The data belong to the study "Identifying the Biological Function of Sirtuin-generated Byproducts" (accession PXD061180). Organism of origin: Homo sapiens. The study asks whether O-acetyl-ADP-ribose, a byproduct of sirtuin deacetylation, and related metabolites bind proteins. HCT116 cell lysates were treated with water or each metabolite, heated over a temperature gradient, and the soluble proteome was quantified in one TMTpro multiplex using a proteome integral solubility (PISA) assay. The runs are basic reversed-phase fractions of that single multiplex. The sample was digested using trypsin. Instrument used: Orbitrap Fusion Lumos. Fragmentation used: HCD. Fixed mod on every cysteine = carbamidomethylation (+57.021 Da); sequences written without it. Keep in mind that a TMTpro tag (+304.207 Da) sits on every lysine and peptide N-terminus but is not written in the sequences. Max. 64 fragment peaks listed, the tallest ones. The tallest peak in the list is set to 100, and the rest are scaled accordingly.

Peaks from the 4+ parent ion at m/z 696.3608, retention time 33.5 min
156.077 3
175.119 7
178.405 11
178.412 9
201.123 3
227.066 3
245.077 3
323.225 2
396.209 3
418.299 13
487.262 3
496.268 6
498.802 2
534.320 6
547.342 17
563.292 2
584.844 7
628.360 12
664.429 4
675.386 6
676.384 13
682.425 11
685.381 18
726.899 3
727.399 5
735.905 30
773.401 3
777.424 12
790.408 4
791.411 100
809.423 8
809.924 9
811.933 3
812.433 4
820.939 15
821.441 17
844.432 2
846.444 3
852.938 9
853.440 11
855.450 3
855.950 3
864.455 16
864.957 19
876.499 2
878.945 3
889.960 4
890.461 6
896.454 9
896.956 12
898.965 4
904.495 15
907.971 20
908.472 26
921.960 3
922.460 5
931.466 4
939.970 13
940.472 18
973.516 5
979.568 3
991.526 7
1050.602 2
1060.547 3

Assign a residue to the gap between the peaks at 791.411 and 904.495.
The observed gap, 113.084, agrees with the residue mass of leucine or isoleucine (L/I), 113.084.

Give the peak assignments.
175.119	y1 +R
682.425	y6
498.802	y9++ +ASR
534.320	y10++ +A
584.844	y11++ +T
628.360	y12++ +S
685.381	y13++ +N
735.905	y14++ +T
809.423	y15++ +M(ox)
852.938	y16++ +S
896.454	y17++ +S
939.970	y18++ +S
418.299	b1 +L
547.342	b2 +E
676.384	b3 +E
791.411	b4 +D
904.495	b5 +I
991.526	b6 +S
979.568	y9-NH3
1050.602	y10-NH3
726.899	y14-H2O++
727.399	y14-NH3++
777.424	y15-CH4SO++
820.939	y16-CH4SO++
844.432	y16-NH3++
864.455	y17-CH4SO++
907.971	y18-CH4SO++
931.466	y18-NH3++
773.401	b4-H2O
973.516	b6-H2O
1060.547	b7-H2O
876.499	a5
201.123	int(IS)
227.066	int(ED-H2O)
245.077	int(ED)
809.924	y15++ M+1
821.441	y16-CH4SO++ M+1
853.440	y16++ M+1
864.957	y17-CH4SO++ M+1
896.956	y17++ M+1
908.472	y18-CH4SO++ M+1
940.472	y18++ M+1

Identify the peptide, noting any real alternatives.
LEEDISSSM(ox)TNSTAASRPPVTLR, 99%